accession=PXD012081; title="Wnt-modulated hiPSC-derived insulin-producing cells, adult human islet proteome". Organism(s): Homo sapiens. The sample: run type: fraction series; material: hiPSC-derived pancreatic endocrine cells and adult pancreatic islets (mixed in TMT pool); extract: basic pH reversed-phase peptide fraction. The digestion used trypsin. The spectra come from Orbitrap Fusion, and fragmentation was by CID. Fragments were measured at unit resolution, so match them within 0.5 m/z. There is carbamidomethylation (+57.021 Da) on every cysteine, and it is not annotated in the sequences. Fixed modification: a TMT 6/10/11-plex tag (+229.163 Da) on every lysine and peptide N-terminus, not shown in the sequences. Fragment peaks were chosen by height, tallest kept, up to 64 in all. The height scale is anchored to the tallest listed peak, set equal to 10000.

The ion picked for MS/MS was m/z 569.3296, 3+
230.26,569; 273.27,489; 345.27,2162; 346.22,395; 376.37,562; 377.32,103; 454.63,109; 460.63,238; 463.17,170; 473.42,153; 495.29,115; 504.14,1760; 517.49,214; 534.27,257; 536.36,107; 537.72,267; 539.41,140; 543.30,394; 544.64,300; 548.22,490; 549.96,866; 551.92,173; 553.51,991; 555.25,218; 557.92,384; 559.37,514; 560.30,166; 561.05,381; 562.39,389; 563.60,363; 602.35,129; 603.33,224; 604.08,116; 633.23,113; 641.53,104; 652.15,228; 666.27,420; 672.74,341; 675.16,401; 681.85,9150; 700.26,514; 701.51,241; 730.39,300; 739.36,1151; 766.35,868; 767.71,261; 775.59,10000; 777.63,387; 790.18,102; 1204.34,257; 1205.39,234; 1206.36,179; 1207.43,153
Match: DPEESKWK - 99%
PTMs: only the fixed ones | Elemental formula: C69[13C]12H127N14[15N]3O22 | Monoisotopic mass: 1704.9655 Da | Precursor error: +0.8 ppm | Intensity explained: 42% | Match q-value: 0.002 | Protein's organism: Homo sapiens
Assignments:
* 376.37 = y1+ +K
* 562.39 = y2+ +W
* 504.14 = y4++ +SK
* 681.85 = y7++ +PEE
* 345.27 = b1+ +D
* 700.26 = b4+ +PEE
* 559.37 = y5-H2O++
* 553.51 = b3-H2O+
* 543.30 = a3+
* 377.32 = y1+ iso1